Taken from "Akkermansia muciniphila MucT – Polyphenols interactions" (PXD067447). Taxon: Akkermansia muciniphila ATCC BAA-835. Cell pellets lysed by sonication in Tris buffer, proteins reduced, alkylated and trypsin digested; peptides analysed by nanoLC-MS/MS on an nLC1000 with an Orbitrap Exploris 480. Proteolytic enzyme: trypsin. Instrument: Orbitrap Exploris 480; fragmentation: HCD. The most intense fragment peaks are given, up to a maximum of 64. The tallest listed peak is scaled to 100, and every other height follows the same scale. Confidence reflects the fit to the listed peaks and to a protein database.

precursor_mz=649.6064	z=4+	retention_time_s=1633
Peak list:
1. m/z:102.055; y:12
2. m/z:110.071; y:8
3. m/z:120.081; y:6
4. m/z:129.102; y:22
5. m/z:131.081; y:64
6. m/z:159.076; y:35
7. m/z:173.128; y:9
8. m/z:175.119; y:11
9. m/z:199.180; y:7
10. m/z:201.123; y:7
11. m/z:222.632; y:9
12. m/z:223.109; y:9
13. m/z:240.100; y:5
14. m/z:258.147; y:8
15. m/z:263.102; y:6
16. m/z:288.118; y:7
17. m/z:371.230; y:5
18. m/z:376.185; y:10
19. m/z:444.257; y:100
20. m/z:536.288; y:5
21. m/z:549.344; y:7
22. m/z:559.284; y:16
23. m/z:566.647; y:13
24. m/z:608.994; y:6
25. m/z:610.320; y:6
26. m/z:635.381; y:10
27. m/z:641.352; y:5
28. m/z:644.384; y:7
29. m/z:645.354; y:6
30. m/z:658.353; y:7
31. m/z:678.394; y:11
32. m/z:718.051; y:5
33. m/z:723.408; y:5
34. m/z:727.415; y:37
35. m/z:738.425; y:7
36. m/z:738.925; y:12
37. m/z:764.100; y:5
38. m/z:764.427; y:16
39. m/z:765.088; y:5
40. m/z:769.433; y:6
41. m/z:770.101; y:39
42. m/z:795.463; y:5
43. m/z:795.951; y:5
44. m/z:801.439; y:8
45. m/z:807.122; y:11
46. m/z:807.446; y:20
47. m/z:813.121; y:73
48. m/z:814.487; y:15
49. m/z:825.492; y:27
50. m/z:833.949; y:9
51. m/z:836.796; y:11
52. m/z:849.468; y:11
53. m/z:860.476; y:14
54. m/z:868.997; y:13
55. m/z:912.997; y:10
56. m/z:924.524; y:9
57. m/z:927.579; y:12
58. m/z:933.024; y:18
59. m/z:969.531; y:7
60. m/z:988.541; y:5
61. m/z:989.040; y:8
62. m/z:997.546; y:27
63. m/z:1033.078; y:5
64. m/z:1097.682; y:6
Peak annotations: imm E at 102.055, imm H at 110.071, imm F at 120.081, a2 at 131.081, b2 at 159.076, y1 at 175.119, y4^2 at 222.632, b3 at 288.118, y4 at 444.257, y5 at 559.284, b15^3 at 608.994, y16^3 at 635.381, prec-17^4 at 645.354, y6 at 658.353, y17^3 at 678.394, b18^3 at 718.051, y18^3 at 727.415, y19^3 at 770.101, y20^3 at 813.121, y21^3 at 836.796, b15^2 at 912.997, b16^2 at 969.531
Sequence: SAEQFEIRTHKRLLDIVDPTAR - confident, 99%
Theoretical neutral mass: 2594.3929 Da
Explained intensity: 54%
Bonds covered: 11 of 21
Taxon: Akkermansia muciniphila
Measured neutral mass: 2594.396 Da